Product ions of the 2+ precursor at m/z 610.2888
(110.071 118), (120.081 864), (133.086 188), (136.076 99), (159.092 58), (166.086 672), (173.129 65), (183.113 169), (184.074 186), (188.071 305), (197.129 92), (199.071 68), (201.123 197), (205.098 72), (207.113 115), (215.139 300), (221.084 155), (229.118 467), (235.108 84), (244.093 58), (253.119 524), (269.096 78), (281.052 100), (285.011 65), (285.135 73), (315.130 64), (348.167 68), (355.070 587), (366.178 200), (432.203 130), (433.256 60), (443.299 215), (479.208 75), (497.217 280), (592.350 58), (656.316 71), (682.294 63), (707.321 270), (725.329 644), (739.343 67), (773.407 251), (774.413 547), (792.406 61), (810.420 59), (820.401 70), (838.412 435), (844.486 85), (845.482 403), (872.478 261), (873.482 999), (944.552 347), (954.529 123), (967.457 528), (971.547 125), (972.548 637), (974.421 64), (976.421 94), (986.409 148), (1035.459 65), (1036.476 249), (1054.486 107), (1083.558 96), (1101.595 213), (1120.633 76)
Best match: EVHMLDIESF
Probability correct: 99%
Alternatives: none in contention
Mods: none
Theoretical neutral mass: 1218.5591 Da
Error: +3.3 ppm
Share of listed intensity explained: 42%
Bond coverage: 7 of 9
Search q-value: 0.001
Observed mass: 1218.563 Da
Peak identities: y1 166.09, y2 253.12, b2 229.12, b3 366.18, b4 497.22, b6 725.33, b7 838.41, b8 967.46, b9 1054.49, y2-H2O 235.11, b3-H2O 348.17, b4-H2O 479.21, b6-H2O 707.32, b7-H2O 820.40, b9-H2O 1036.48, a2 201.12, a7 810.42, H immonium 110.07, F immonium 120.08

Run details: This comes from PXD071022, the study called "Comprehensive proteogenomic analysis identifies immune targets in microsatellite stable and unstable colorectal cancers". The specimen is from Homo sapiens. Recorded for this sample: material: primary tumor tissue (large intestine); clinical group: colorectal adenocarcinoma; extract: HLA class I peptides (W6/32 immunoprecipitation). The peptides went into the measurement without being digested by a protease. For these measurements the instrument was Orbitrap Ascend.